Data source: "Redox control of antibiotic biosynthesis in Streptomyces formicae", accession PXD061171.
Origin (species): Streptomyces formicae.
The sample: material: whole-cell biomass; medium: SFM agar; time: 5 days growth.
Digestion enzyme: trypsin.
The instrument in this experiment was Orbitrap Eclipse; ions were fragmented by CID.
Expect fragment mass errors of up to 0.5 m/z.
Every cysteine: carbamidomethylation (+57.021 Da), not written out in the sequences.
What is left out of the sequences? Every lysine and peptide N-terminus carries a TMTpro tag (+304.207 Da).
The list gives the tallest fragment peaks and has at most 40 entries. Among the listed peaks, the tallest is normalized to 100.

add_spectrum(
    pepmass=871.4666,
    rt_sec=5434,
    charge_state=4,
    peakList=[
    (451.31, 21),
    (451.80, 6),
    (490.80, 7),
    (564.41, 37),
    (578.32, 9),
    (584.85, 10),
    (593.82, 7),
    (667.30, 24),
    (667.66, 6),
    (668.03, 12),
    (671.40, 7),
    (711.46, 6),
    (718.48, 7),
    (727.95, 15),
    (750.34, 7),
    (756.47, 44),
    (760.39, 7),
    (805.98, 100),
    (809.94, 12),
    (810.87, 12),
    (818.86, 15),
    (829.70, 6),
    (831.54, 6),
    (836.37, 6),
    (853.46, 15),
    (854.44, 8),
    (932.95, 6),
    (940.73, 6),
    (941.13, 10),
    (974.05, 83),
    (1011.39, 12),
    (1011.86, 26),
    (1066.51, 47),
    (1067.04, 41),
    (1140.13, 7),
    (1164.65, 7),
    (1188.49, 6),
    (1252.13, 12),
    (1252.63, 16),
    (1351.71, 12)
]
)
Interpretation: VAAGDIANSTFPVAIPGHSDYDPYGVLK
Confidence in the match: 90%
Formula: C147[13C]14H246N34[15N]4O47
Bond coverage: 10 of 27
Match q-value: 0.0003
Stretches of unproven order: V1-D5, N8-T10, P12-A14, I15-H18, S19-D22, P23-V26
Annotated peaks:
974.05	y25-H2O^3+ or b26^3+
1066.51	y17^2+
564.41	y2
1011.86	b18^2+
451.31	y1
1351.71	b11
1252.13	b22^2+
809.94	b14^2+
490.80	y6^2+
1140.13	y18^2+
718.48	b5
711.46	y17^3+
831.54	b6
451.80	b7^2+
932.95	y14^2+